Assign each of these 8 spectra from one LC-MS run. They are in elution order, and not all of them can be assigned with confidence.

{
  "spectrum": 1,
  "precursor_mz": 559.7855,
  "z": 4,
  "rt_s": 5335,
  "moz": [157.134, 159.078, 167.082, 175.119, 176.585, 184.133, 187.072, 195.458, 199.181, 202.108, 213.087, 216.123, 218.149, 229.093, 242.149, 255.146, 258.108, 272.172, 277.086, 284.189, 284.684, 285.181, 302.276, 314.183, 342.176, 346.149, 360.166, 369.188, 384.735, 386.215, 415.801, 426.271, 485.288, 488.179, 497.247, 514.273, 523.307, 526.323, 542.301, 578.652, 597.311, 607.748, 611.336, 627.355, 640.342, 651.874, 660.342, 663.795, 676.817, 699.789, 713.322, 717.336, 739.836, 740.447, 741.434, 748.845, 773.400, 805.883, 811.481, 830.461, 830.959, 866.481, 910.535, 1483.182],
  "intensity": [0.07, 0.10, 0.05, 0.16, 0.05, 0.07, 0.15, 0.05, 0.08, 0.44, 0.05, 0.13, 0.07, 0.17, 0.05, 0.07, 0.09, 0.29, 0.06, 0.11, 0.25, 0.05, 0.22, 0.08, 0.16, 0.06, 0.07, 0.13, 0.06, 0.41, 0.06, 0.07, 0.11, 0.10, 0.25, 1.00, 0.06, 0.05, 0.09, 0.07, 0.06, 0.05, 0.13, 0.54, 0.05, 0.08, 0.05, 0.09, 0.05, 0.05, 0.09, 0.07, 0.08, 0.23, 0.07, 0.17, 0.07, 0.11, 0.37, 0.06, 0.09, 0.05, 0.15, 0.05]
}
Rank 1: AGEM(ox)TADEIEKLVAIIQNPR, carrying a sodium ion in place of a proton (+21.982 Da) at an undetermined site
P(correct): 0.90
Protein: 40S ribosomal protein S18 (Esi_0174_0006, D8LGL2)
Peak assignments: y1 +R at 175.119, y2 +P at 272.172, y3 +N at 386.215, y4 +Q at 514.273, y5 +I at 627.355, y5^2 at 314.183, y6 +I at 740.447, y7 +A at 811.481, y8 +V at 910.535, y11^2 +E(na)KL at 651.874, y14^2 +DEI at 830.461, y16^3 +TA at 611.336, y17^3 +M(ox) at 660.342, b3 +AGE at 258.108, b12^2 at 663.795, b13^2 +V at 713.322, b14^2 +A at 748.845, y2-NH3 at 255.146, y3-NH3 at 369.188, y4-NH3 at 497.247, b5-H2O at 488.179, b14-H2O^2 at 739.836, internal-GE-CO at 159.078, internal-GE at 187.072, internal-IQ at 242.149, internal-EM(ox) at 277.086, internal-AIIQ at 426.271, y14^2+i at 830.959

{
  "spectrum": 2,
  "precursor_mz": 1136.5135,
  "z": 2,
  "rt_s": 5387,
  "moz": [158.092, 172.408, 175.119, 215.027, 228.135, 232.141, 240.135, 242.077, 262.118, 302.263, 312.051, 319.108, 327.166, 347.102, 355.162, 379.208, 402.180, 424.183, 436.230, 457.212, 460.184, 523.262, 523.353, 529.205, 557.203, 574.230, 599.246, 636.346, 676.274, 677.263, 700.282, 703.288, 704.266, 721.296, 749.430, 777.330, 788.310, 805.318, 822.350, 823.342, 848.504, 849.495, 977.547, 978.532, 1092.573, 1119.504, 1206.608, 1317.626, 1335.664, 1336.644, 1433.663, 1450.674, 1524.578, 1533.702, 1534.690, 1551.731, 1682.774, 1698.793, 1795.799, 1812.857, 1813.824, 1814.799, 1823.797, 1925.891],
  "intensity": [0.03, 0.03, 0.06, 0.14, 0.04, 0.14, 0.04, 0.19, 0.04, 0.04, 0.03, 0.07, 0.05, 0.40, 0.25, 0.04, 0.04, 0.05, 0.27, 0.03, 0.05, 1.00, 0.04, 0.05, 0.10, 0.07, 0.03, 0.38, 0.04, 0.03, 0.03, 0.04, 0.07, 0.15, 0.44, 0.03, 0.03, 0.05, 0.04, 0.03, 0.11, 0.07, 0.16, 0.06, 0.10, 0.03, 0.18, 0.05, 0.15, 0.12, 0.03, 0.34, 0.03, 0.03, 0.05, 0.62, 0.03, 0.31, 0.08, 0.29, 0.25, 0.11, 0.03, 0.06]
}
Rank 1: DGC(pam)LNFTDENDEVLISGFGR
P(correct): 0.70
Not ruled out: something else (prob. 0.30)
Peak assignments: y1 +R at 175.119, y2 +G at 232.141, y3 +F at 379.208, y4 +G at 436.230, y5 +S at 523.262, y6 +I at 636.346, y7 +L at 749.430, y8 +V at 848.504, y9 +E at 977.547, y10 +D at 1092.573, y11 +N at 1206.608, y12 +E at 1335.664, y13 +D at 1450.674, y14 +T at 1551.731, y15 +F at 1698.793, y16 +N at 1812.857, b3 +DGC(pam) at 347.102, b4 +L at 460.184, b5 +N at 574.230, b6 +F at 721.296, b7 +T at 822.350, y1-NH3 at 158.092, y12-H2O at 1317.626, y13-NH3 at 1433.663, y14-H2O at 1533.702, y14-NH3 at 1534.690, y16-NH3 at 1795.799, b5-NH3 at 557.203, b6-H2O at 703.288, b6-NH3 at 704.266, b7-NH3 at 805.318, a3 at 319.108, internal-LN at 228.135, internal-NF at 262.118, internal-C(pam)LN at 402.180

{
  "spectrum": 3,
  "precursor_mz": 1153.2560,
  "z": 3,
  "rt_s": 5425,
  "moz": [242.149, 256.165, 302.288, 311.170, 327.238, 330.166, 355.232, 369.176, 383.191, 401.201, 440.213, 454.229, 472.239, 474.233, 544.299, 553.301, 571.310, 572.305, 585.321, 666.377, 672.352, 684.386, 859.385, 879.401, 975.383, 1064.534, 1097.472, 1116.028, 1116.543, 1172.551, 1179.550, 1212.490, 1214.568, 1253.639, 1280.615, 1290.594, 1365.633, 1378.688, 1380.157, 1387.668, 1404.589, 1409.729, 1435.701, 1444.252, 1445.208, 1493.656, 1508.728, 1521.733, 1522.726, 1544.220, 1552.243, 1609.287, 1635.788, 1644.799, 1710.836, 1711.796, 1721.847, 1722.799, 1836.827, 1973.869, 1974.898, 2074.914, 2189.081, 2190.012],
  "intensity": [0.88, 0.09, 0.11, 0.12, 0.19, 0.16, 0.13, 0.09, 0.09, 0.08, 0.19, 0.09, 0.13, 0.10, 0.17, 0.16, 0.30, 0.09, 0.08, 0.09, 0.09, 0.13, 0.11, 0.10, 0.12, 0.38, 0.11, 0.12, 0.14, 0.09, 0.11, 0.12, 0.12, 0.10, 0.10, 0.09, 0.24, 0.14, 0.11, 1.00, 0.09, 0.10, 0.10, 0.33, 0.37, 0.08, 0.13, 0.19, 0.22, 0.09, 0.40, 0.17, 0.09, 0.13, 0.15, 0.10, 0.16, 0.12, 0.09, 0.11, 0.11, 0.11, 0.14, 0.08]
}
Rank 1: VAALSELPVNYILTHDSIGVGEDGPTHQPVETV
P(correct): 0.90
Mods: none
Formula: C153H241N39O52
Protein: transketolase (Esi_0002_0327, D7FQF5)
Peptide ends: one end was not made by the enzyme
Peak assignments: y5 at 544.299, y6 +Q at 672.352, y10 at 1064.534, y11 +D at 1179.550, y13 +GE at 1365.633, y15 +GV at 1521.733, y17 +SI at 1721.847, y18 +D at 1836.827, y26^2 at 1387.668, y27^2 +L at 1444.252, y28^2 +E at 1508.728, y29^2 +S at 1552.243, b3 +VAA at 242.149, b4 +L at 355.232, b6 +SE at 571.310, b7 +L at 684.386, y3-H2O at 330.166, y12-H2O at 1290.594, y24-H2O^2 at 1280.615, y26-H2O^2 at 1378.688, y27-NH3^2 at 1435.701, y31-NH3^2 at 1635.788, b6-H2O at 553.301, b7-H2O at 666.377, a4 at 327.238, internal-AAL at 256.165, internal-PVN at 311.170, internal-ALSE at 401.201, internal-QPVE at 454.229, internal-PVNY at 474.233, y15+i at 1522.726

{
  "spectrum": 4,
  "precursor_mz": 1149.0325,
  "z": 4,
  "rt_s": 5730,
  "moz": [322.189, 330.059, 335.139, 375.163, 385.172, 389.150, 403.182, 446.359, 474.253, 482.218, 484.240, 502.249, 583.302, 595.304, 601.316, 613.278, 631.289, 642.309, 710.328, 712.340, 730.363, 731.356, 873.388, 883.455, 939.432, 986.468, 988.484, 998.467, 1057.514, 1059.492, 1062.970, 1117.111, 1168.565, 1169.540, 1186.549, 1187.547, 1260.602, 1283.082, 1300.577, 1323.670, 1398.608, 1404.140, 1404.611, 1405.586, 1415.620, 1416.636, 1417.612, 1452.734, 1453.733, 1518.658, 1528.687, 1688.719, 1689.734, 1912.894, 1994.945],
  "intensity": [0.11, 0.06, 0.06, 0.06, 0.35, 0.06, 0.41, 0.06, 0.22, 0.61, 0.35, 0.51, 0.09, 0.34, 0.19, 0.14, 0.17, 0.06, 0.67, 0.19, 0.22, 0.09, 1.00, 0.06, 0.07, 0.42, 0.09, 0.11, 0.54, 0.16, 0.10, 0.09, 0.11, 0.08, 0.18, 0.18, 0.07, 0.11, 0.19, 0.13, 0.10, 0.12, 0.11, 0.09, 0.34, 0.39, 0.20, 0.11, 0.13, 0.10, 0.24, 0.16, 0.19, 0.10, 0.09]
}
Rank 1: VSDTVVEPYNATLSVHQLVENADQC(cam)FM(ox)LDNEALYDIC(cam)FR selected as M+1
P(correct): 0.85
Not ruled out: something else (prob. 0.15)
Mods: carbamidomethylation on C25, oxidation on M27 and carbamidomethylation on C37
Formula: C199H303N51O68S3
Protein: Tubulin beta chain (TUB, D7FNQ3)
Peak assignments: y2 +FR at 322.189, y3 +C(cam) at 482.218, y4 +I at 595.304, y5 +D at 710.328, y6 +Y at 873.388, y7 +L at 986.468, y8 +A at 1057.514, y9 +E at 1186.549, y10 +N at 1300.577, y11 +D at 1415.620, y12 +L at 1528.687, b4 at 403.182, b5 +V at 502.249, b6 +V at 601.316, b7 +E at 730.363, y9-H2O at 1168.565, y9-NH3 at 1169.540, y11-NH3 at 1398.608, b4-H2O at 385.172, b5-H2O at 484.240, b6-H2O at 583.302, b7-H2O at 712.340, a5 at 474.253, internal-PYN at 375.163, internal-DIC(cam) at 389.150, y9+i at 1187.547, y11+i at 1416.636

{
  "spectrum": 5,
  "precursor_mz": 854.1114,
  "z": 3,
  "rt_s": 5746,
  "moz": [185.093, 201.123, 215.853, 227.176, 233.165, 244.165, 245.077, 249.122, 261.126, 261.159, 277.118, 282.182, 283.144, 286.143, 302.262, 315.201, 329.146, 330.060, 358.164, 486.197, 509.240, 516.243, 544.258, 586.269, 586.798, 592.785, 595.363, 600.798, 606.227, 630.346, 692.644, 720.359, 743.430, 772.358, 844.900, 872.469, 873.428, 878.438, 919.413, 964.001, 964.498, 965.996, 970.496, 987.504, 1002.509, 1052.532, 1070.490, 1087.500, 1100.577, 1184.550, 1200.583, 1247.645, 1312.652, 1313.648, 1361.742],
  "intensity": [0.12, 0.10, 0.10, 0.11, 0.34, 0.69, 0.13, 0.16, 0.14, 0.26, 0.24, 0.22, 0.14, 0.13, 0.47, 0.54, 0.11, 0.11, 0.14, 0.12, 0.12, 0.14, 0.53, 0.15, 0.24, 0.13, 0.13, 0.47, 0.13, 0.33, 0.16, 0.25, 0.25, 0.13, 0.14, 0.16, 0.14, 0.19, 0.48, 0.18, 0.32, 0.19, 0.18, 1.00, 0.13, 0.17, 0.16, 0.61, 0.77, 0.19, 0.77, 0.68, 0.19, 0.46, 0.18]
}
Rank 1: FEEAEKNAPAIIFIDEIDSIAPK
P(correct): 0.99
Mods: none
Formula: C117H182N26O38
Protein: Uncharacterized protein (Esi_0010_0010, D8LBW0)
Peptide ends: one end was not made by the enzyme
Peak assignments: y2 +PK at 244.165, y3 +A at 315.201, y6 +DSI at 630.346, y7 +I at 743.430, y8 +E at 872.469, y9 +D at 987.504, y10 +I at 1100.577, y11 +F at 1247.645, b2 +FE at 277.118, b8 at 919.413, b10 +PA at 1087.500, b10^2 at 544.258, b11 +I at 1200.583, b11^2 at 600.798, b12 +I at 1313.648, b17^2 at 965.996, b10-NH3 at 1070.490, a2 at 249.122, internal-SI at 201.123, internal-II at 227.176, internal-IF-CO at 233.165, internal-DE at 245.077, internal-IF at 261.159, internal-PAI at 282.182

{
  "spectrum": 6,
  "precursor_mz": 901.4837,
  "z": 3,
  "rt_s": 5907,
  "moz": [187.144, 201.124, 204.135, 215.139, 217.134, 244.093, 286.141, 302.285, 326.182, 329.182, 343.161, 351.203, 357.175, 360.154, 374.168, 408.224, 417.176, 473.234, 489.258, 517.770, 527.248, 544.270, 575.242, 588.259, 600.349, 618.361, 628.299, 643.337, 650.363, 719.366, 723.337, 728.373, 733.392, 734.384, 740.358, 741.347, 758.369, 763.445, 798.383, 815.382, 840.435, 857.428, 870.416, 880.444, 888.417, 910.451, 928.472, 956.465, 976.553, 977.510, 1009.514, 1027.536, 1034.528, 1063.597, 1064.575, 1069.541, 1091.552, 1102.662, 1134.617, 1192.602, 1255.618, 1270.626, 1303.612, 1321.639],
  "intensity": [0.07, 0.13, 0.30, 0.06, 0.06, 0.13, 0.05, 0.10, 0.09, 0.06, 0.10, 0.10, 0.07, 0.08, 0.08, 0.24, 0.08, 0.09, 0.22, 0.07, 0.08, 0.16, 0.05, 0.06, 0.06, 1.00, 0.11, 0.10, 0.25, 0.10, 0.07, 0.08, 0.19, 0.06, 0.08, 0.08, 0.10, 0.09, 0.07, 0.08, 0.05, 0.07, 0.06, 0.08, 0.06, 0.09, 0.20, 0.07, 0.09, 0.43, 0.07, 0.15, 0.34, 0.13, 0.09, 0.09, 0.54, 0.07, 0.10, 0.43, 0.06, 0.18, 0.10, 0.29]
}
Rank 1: NDEELNKLLGEVTIASGGVLPNIHAV
P(correct): 0.90
Mods: none
Formula: C118H196N32O40
Peptide ends: one end was not made by the enzyme
Peak assignments: y3 +HAV at 326.182, y6 +PNI at 650.363, y7 +L at 763.445, y10 +GGV at 976.553, y11 +S at 1063.597, y12 +A at 1134.617, b8 at 956.465, b9 +L at 1069.541, b11 +GE at 1255.618, b13^2 +VT at 728.373, b13-H2O^2 at 719.366, a8 at 928.472

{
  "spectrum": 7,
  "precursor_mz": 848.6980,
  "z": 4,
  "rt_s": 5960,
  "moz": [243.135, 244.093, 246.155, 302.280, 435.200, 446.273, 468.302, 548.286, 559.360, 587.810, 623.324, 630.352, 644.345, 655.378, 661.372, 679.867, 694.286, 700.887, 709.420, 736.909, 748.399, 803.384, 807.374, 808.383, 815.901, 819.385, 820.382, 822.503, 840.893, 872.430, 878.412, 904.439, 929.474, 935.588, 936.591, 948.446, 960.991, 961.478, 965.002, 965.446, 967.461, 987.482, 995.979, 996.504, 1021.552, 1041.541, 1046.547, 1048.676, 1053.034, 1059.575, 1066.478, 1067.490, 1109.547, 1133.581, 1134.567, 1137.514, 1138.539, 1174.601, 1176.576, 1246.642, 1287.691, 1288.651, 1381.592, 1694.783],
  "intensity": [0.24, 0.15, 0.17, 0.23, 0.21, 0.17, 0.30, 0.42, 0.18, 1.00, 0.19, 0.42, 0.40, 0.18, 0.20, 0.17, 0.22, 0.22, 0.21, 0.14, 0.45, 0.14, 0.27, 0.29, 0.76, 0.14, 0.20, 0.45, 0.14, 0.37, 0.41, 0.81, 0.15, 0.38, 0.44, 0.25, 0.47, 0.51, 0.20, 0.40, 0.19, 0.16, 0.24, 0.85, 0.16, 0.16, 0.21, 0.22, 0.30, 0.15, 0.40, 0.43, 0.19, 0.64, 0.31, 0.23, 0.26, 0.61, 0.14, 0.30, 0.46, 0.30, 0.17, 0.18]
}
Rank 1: LLQDYKGLQ(deam)EIIAILGMDELSEDDKLTVAR selected as M+1
P(correct): 0.20
Not ruled out: LLQ(deam)DYKGLQEIIAILGMDELSEDDKLTVAR selected as M+1 (prob. 0.20); LLQDYKGLQEIIAILGMDELSEDDKLTVAR selected as M+2 (prob. 0.15); something else (prob. 0.45)
The 1 Da shift has two readings: isotope or deamidation.
Peak assignments (top candidate): y2 +AR at 246.155, y4 +TV at 446.273, y5 +L at 559.360, y9 at 1046.547, y10 +S at 1133.581

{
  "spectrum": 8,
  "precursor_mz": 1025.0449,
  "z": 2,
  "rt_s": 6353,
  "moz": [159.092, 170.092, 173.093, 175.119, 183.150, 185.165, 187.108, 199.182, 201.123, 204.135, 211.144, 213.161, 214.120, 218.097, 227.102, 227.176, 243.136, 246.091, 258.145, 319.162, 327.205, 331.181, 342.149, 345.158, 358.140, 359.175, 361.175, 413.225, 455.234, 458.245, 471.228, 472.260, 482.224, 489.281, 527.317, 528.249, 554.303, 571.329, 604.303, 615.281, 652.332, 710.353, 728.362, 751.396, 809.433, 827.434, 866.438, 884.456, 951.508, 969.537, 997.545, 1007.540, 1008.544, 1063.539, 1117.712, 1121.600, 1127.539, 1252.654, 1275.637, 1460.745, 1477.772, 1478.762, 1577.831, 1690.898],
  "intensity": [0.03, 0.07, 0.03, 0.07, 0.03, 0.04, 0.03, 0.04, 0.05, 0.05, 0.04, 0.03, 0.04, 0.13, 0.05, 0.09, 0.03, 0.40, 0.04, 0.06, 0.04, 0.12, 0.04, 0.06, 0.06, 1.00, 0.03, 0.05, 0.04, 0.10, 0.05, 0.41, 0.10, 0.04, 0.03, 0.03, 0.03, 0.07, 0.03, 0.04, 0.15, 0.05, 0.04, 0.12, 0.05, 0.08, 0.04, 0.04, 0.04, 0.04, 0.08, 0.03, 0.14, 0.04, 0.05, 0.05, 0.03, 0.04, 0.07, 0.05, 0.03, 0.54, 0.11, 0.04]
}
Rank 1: NMLIVPEMIGSIVGIYN(deam)GK
P(correct): 0.99
Mods: deamidation on N17
Formula: C92H153N21O27S2
Protein: Ribosomal protein S15 (Esi_0033_0018, D7FXQ7)
Peak assignments: y2 +GK at 204.135, y3 +N(deam) at 319.162, y4 +Y at 482.224, y6 +GI at 652.332, y7 +V at 751.396, y9 +SI at 951.508, y10 +G at 1008.544, y12 +MI at 1252.654, y14 +PE at 1478.762, y15 +V at 1577.831, y16 +I at 1690.898, b2 +NM at 246.091, b3 +L at 359.175, b4 +I at 472.260, b5 +V at 571.329, y2-NH3 at 187.108, y14-H2O at 1460.745, b3-NH3 at 342.149, b4-NH3 at 455.234, b5-NH3 at 554.303, a2 at 218.097, a3 at 331.181, internal-IV-CO at 185.165, internal-LI-CO at 199.182, internal-SI at 201.123, internal-IV at 213.161, internal-PE at 227.102, internal-LI at 227.176, internal-IGS at 258.145, internal-PEMI at 471.228, internal-PEMIG at 528.249, internal-PEMIGS at 615.281

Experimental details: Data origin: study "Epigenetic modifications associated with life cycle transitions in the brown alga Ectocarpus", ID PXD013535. Origin (species): Ectocarpus siliculosus. Enzymatic digestion was performed using trypsin. Recorded with HCD fragmentation (instrument: Q Exactive HF-X).